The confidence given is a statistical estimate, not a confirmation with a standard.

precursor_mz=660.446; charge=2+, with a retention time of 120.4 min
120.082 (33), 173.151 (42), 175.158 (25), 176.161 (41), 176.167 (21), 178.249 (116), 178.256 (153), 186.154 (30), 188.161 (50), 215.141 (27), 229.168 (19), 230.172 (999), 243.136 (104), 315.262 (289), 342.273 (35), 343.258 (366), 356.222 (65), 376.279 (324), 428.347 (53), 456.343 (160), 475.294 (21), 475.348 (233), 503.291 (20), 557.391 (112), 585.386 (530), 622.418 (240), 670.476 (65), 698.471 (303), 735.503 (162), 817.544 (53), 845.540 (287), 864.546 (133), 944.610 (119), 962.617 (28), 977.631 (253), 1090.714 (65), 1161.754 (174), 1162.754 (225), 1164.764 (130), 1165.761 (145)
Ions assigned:
120.082,immonium F
215.141,int(LE-CO)
230.172,tag ion
243.136,int(LE)
315.262,a1
343.258,b1
356.222,int(LEL)
376.279,y1
428.347,a2
456.343,b2
475.348,y2
503.291,int(LELF)
557.391,a3
585.386,b3
622.418,y3
670.476,a4
698.471,b4
735.503,y4
817.544,a5
845.540,b5
864.546,y5
944.610,b6
977.631,y6
Proposed peptide: [TMT6plex]-ILELFVK[TMT6plex]
Match confidence: high
PTMs: a TMT 6/10/11-plex tag on the N-terminus and a TMT 6/10/11-plex tag on K7 | Intensity explained: 79% | Cleavages seen: 6 of 6 | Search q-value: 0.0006 | Protein: Ferric uptake regulator, Fur family (Dhaf_0045, B8FY09)

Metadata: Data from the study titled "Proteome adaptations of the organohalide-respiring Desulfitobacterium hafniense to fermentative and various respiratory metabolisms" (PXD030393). Source species: Desulfitobacterium hafniense DCB-2. Recorded for this sample: strain: DCB-2; material: cells; extract: OFF-Gel peptide fraction; fraction: 07. Proteolytic enzyme: trypsin. Spectra from Orbitrap Fusion Lumos, fragmentation method HCD.